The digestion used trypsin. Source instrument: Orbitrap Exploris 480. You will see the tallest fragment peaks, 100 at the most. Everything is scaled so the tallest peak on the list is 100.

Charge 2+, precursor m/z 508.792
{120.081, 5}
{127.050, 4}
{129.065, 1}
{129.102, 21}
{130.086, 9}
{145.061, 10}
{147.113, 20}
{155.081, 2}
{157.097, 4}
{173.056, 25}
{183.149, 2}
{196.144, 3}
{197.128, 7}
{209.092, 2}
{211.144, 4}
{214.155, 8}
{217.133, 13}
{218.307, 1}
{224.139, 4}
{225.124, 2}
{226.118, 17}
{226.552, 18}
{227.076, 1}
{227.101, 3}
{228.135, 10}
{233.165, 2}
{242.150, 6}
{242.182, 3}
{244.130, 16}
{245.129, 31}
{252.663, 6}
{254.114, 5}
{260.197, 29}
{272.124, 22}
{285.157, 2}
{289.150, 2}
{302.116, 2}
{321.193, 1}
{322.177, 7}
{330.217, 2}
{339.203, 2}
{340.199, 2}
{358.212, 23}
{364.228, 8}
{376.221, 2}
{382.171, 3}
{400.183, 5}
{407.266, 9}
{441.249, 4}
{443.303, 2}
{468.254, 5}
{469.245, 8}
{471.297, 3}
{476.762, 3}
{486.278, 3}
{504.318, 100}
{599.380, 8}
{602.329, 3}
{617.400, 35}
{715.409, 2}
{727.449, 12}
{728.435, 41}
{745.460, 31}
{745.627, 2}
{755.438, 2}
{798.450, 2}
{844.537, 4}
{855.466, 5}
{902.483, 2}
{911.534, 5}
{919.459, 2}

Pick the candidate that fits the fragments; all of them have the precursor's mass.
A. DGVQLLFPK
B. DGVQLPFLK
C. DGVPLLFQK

Candidate B: DGVQLPFLK.

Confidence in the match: 0.99
Ion assignments: 504.318: y4, 728.435: y6-NH3, 617.400: y5, 245.129: int. PF, 745.460: y6, 260.197: y2, 173.056: b2, 358.212: int. LPF, 272.124: b3, 129.102: y1-H2O, 147.113: y1, 244.130: a3, 217.133: int. PF-CO, 228.135: int. VQ, 145.061: a2, 407.266: y3, 130.086: y1-NH3, 214.155: int. QL-CO, 252.663: y4²⁺, 242.150: int. QL, 254.114: b3-H2O, 400.183: b4, 120.081: F immonium, 157.097: int. GV, 211.144: int. LP, 844.537: y7, 471.297: int. LPFL, 382.171: b4-H2O, 339.203: int. QLP, 183.149: int. LP-CO, 285.157: int. GVQ